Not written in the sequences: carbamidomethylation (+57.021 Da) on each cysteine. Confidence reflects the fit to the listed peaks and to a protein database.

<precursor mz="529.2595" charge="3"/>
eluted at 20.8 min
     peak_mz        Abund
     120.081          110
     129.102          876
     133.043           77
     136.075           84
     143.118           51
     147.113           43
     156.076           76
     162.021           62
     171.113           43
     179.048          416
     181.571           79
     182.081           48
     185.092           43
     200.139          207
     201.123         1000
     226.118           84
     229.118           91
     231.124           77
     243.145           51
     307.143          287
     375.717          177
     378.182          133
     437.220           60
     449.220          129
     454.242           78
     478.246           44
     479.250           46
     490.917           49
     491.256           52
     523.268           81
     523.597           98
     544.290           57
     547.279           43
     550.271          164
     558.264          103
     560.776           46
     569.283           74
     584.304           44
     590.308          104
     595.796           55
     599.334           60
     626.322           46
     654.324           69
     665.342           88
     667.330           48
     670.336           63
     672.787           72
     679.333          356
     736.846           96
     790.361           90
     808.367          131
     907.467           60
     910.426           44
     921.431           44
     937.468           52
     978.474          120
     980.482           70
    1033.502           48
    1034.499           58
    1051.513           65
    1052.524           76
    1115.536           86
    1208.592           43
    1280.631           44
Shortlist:
#1 DINKHGLEETAAKC	99%
Modified residues: only the fixed ones
Chemical formula: C65H108N20O24S
Monoisotopic mass: 1584.7566 Da
Bond coverage: 12 of 13
Protein match: Estradiol 17-beta-dehydrogenase 11 (HSD17B11, Q8NBQ5)
Location: 67-80
Organism: Homo sapiens
Precursor neutral mass: 1584.757 Da
Termini: one end was not made by the enzyme
Order not shown by the fragments: N3-K4
Explained peaks: Imm-C(cam) = 133.043, int. GL-CO = 143.118, int. GL = 171.113, y1+ = 179.048, int. AK = 200.139, a2+ = 201.123, b2+ = 229.118, int. NK = 243.145, y2+ = 307.143, y3+ = 378.182, y4+ = 449.220, b8++ = 454.242, y13+++ = 490.917, y13+++ isotope = 491.256, y5+ = 550.271, y10++ = 558.264, b10-NH3++ = 560.776, b10++ = 569.283, b5-H2O+ = 590.308, b11-H2O++ = 595.796, b6+ = 665.342, y12-H2O++ = 670.336, y12++ = 679.333, y7+ = 808.367, b8+ = 907.467, y8+ = 921.431, y9+ = 978.474, y10+ = 1115.536, b11+ = 1208.592

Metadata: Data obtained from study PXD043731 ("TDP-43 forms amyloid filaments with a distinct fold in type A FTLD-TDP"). The sample was obtained from Homo sapiens. The study determines cryo-EM structures of assembled TDP-43 filaments from prefrontal cortex of individuals with type A FTLD-TDP. Mass spectrometry of the sarkosyl-insoluble, pronase-treated filament fraction was used to identify post-translational modifications of assembled TDP-43. The two runs are STAGE-tip fractions of chymotryptic digests; there is no control group. For digestion, chymotrypsin was used. Mass spectrometer Orbitrap Eclipse, fragmentation HCD.